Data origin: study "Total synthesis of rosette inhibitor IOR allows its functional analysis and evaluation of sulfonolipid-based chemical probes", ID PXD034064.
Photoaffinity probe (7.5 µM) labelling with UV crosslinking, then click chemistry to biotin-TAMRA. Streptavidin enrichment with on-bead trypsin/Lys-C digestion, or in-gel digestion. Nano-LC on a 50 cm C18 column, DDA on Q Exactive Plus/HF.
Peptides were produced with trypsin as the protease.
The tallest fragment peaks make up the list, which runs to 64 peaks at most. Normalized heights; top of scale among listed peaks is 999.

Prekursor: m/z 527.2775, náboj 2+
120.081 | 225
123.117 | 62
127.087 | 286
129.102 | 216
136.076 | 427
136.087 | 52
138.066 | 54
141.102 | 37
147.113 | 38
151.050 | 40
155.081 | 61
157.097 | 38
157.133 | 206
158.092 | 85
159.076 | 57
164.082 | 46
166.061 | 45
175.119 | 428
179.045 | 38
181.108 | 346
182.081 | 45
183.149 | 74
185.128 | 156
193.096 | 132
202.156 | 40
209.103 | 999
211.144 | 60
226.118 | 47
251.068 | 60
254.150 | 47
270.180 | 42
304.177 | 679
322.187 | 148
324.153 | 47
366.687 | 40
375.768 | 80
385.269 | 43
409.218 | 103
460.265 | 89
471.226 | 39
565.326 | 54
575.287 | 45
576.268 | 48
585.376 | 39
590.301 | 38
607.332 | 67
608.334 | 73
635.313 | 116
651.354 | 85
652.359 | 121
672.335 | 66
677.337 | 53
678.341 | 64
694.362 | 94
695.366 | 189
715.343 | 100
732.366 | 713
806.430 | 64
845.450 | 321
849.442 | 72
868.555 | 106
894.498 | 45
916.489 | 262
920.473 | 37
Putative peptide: HALPPEFSR (firm)
Theoretical neutral mass: 1052.5403 Da | Cleavages seen: 6 of 8 | Protein: Cinnamyl-alcohol dehydrogenase family/CAD family (PTSG_01107, F2U0U2) | Species: Salpingoeca rosetta | Observed mass: 1052.540 Da
Fragment annotation: y1 +R (175.119) | y3 +FS (409.218) | y5 +PE (635.313) | y6 +P (732.366) | y6^2 (366.687) | y7 +L (845.450) | y8 +A (916.489) | b2 +HA (209.103) | b3 +L (322.187) | y1-17 (158.092) | y6-17 (715.343) | b3-18 (304.177) | a2 (181.108) | int AL-28 (157.133) | int LP-28 (183.149) | int AL (185.128) | int LP (211.144) | int PPE (324.153) | int PPEF (471.226) | F immonium (120.081)